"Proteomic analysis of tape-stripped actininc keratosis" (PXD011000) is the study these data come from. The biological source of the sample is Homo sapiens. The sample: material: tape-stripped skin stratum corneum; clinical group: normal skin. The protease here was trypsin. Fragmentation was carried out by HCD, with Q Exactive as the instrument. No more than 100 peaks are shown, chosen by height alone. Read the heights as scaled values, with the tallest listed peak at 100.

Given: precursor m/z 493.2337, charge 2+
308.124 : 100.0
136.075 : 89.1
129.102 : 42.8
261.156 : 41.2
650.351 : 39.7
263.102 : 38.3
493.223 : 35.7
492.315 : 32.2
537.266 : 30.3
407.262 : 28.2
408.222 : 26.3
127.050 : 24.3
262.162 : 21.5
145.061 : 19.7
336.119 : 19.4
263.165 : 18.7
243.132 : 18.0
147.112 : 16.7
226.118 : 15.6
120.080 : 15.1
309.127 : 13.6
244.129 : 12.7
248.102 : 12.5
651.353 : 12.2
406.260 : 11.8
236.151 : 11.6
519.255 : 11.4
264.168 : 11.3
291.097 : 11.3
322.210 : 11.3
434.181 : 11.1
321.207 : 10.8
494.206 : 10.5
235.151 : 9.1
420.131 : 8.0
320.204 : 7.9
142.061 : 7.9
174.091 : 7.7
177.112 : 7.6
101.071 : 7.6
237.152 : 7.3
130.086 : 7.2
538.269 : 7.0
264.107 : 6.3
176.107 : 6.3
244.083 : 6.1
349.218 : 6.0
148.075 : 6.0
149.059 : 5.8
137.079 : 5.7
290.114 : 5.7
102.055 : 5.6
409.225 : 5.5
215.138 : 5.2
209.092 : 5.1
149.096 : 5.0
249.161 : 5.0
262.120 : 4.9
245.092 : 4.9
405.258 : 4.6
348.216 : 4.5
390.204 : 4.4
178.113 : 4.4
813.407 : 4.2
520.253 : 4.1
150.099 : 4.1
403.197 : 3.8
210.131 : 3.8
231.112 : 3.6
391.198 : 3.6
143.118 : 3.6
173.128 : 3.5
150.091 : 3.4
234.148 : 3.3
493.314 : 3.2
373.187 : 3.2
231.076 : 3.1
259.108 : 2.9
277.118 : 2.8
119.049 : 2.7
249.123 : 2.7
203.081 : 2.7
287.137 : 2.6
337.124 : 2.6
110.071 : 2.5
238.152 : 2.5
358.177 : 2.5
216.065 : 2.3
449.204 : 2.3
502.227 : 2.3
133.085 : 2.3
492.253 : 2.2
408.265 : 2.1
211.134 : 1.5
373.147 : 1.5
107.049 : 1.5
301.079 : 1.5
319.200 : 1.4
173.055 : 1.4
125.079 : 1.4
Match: [Carbamidomethyl]-DYIEFNK 85%; or something unlisted 15%
Chemical formula: C45H64N10O15
Theoretical neutral mass: 984.4553 Da
Mass error: -2.4 ppm
Intensity explained: 52%
Cleavages seen: 6 of 6
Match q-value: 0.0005
Organism: Homo sapiens
Measured neutral mass: 984.453 Da
Residues the ladder does not order: none
Peak identities:
mz,ion
102.055,imm(E)
120.080,imm(F)
129.102,y1-H2O
130.086,y1-NH3
136.075,imm(Y)
137.079,imm(Y) isotope
145.061,a1
147.112,y1
173.055,b1
215.138,int. IE-CO
243.132,int. IE
244.129,y2-NH3
249.123,int. EF-CO
259.108,int. EF-H2O
261.156,y2
262.120,int. FN
277.118,int. EF
308.124,a2
309.127,a2 isotope
336.119,b2
337.124,b2 isotope
390.204,int. IEF
391.198,y3-NH3
408.222,y3
409.225,y3 isotope
449.204,b3
519.255,y4-H2O
537.266,y4
538.269,y4 isotope
650.351,y5
651.353,y5 isotope
813.407,y6